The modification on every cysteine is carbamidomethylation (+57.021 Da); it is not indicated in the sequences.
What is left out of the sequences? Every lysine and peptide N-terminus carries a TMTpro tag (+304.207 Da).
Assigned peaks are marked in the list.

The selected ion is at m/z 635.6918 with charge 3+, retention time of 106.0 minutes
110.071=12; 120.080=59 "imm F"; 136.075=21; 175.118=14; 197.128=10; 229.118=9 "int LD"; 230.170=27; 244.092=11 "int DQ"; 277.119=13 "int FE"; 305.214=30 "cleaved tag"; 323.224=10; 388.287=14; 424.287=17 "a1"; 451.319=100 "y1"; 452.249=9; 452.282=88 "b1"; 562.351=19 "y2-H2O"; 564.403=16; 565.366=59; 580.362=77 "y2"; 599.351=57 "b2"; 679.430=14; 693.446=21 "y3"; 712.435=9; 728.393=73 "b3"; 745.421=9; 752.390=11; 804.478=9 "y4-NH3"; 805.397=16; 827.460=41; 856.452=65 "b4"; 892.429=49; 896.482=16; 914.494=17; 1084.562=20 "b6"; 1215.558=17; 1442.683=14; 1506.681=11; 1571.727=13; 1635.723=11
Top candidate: FFEQLDQIEK (confidence 99%)
Formula: C76[13C]14H139N15[15N]4O25
Calculated monoisotopic mass: 1904.0541 Da
Precursor mass error: -0.3 ppm
Share of listed intensity explained: 60%
Bond coverage: 8 of 9
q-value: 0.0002
Protein: TATA-box binding protein associated factor 4 (Taf4, E9QAP7)
Residues: 903-912
Organism: Mus musculus
Precursor neutral mass: 1904.054 Da

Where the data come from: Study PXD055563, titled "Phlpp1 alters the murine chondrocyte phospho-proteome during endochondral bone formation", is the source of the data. Organism of origin: Mus musculus. The sample: material: chondrocytes; extract: total protein (unenriched); fraction: 07. Digest: trypsin. Instrument of acquisition: Orbitrap Fusion Lumos.